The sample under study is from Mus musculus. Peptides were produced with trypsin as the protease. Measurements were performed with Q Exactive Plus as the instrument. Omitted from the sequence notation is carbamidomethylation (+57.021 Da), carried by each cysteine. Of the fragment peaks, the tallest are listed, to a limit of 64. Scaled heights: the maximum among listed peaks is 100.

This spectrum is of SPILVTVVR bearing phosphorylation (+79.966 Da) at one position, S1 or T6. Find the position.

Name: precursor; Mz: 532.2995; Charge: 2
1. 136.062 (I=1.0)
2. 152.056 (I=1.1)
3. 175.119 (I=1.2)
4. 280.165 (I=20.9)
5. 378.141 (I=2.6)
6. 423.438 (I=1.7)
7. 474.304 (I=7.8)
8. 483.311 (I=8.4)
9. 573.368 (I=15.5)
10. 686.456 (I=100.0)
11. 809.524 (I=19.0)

The site is S1, and the peptide is written S(ph)PILVTVVR. Agreement with y4 at 474.304, y5 at 573.368 and y6 at 686.456 is found for S1 but not for T6.

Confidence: high, 99%
Peak labels:
m/z 175.119: y1
m/z 280.165: b3-H3PO4
m/z 378.141: b3
m/z 474.304: y4
m/z 483.311: parent-H3PO4^2+
m/z 573.368: y5
m/z 686.456: y6